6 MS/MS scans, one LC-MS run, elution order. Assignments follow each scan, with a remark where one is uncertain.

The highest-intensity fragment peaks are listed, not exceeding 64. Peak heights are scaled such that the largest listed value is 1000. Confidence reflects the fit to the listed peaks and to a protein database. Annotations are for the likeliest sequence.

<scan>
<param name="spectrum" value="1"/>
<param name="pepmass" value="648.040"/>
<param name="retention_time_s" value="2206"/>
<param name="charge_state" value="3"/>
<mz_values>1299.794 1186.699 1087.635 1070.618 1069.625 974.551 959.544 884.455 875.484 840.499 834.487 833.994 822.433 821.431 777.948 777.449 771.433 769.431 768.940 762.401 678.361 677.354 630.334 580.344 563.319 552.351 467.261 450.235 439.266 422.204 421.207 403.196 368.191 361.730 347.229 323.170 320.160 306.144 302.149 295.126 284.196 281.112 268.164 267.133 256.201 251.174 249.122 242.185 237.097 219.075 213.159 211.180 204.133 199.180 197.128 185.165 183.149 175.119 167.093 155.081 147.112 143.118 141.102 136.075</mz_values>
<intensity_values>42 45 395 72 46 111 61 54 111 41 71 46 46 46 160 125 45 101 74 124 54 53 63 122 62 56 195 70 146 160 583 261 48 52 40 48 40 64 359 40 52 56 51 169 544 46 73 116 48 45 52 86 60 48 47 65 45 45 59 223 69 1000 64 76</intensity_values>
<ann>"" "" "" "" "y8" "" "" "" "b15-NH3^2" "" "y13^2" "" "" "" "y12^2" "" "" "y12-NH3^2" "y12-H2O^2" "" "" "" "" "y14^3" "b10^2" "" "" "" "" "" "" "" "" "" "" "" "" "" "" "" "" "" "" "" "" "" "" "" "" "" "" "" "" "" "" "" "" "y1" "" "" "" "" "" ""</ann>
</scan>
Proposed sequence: MAALESLRPRLC[Carbamidomethyl]RLVR picked at isotope +1
Certainty: leaning, 70%

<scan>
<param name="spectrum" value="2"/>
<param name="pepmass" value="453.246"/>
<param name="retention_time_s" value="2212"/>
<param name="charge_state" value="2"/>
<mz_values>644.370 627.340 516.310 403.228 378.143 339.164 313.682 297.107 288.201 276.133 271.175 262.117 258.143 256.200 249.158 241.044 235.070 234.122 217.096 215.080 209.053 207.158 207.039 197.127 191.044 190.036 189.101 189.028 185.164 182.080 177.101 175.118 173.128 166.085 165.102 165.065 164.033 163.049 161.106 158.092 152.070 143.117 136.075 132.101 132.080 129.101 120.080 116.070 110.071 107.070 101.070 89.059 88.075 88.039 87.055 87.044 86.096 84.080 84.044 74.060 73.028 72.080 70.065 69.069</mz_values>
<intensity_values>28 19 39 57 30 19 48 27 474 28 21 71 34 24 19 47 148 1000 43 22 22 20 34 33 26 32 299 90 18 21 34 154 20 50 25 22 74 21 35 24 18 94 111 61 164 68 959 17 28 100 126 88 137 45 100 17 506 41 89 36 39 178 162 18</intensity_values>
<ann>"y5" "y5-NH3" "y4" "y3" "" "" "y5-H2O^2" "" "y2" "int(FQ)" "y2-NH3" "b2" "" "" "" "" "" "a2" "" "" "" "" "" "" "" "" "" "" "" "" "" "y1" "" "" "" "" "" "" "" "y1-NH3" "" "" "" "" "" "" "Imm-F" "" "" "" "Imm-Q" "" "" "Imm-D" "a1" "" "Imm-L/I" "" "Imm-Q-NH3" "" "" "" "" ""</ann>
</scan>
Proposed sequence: [Carbamidomethyl]-GFQLDIR
Certainty: leaning, 70%

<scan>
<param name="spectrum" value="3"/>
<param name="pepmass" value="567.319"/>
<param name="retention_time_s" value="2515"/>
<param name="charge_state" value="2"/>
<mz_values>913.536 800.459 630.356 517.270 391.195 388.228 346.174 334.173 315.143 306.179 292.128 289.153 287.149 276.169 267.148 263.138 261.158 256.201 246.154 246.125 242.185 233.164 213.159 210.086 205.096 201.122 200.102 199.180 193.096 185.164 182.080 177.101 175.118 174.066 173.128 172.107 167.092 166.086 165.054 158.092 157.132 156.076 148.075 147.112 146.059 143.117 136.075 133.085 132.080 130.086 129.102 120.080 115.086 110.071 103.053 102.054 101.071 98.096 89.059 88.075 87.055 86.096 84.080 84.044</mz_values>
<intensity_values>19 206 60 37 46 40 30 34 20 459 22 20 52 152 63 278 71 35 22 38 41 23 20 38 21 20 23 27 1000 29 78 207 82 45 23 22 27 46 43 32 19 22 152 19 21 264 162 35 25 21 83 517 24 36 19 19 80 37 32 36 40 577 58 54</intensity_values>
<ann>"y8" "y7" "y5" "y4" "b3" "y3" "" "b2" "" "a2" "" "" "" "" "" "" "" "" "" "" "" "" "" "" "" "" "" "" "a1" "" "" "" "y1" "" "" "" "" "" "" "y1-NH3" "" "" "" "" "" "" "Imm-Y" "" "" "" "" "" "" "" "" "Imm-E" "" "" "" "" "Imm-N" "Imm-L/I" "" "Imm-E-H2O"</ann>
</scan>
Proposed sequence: [Carbamidomethyl]-YLGLLENVR
Certainty: leaning, 75%

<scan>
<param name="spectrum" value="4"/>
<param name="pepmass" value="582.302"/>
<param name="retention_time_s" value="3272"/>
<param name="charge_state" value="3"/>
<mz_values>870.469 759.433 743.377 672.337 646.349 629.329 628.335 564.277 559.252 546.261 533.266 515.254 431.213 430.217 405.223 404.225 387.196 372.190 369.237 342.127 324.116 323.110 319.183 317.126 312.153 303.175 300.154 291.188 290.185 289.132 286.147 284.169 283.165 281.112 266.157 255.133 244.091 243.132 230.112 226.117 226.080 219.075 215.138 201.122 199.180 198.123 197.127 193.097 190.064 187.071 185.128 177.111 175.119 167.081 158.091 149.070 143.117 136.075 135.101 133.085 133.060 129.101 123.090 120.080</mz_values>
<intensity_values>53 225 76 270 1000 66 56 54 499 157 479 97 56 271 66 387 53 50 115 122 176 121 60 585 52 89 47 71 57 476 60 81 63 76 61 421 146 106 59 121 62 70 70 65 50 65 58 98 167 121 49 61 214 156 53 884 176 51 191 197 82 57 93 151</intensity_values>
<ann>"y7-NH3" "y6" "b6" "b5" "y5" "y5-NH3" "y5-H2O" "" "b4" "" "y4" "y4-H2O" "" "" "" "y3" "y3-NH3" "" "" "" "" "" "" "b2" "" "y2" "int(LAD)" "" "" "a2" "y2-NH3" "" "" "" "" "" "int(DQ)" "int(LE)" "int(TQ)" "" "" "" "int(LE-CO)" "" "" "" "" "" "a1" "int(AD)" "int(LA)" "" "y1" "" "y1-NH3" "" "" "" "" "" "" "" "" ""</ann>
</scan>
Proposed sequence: [Carbamidomethyl]-C[Carbamidomethyl]VLELADQILETQR
Certainty: leaning, 75%

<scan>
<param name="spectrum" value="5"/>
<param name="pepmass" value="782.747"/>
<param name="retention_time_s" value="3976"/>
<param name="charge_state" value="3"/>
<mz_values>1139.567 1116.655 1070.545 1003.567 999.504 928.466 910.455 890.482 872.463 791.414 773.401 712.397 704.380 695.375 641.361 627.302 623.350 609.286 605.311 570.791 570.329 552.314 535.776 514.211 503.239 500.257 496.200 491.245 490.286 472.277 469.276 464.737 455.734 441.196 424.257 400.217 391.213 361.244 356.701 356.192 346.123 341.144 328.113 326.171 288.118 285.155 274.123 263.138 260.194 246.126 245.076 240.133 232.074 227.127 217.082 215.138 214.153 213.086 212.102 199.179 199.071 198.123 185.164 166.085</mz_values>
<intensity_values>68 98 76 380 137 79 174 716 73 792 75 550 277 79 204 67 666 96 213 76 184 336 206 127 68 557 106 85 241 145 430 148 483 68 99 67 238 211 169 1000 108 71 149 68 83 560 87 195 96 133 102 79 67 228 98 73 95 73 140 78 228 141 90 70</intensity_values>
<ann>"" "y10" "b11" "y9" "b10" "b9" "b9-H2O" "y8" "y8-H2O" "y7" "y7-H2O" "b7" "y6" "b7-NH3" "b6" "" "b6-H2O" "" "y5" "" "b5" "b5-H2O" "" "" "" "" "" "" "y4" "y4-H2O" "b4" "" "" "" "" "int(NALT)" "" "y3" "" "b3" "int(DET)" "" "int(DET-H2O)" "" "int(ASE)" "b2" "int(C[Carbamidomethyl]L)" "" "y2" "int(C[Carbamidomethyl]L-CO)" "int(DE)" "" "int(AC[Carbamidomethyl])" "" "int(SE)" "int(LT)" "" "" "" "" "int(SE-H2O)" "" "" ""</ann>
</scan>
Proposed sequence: [Carbamidomethyl]-INALTAASEAAC[Carbamidomethyl]LIVSVDETIK
Certainty: leaning, 70%

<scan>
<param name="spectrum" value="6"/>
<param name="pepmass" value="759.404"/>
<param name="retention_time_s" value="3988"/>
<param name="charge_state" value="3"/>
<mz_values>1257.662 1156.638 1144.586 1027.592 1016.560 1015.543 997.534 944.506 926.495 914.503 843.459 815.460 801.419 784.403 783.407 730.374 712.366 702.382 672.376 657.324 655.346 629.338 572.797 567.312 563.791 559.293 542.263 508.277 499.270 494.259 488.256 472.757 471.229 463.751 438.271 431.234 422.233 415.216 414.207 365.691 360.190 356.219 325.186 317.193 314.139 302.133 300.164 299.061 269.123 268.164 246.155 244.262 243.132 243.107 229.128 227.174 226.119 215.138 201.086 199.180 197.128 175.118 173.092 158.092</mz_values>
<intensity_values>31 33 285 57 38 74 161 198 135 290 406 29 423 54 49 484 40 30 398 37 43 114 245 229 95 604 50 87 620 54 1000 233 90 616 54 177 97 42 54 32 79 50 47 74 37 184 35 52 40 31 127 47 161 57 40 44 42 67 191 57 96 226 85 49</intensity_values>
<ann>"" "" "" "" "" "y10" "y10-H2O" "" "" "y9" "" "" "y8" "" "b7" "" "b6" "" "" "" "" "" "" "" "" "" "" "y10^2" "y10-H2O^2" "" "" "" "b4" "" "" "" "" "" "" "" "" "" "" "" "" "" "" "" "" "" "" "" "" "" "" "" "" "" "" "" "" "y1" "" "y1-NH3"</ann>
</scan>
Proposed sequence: NRAEQLASVQYTLPKTAGGDR picked at isotope +1
Certainty: leaning, 80%

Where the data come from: Digestion protease: trypsin. Fragmentation method: HCD.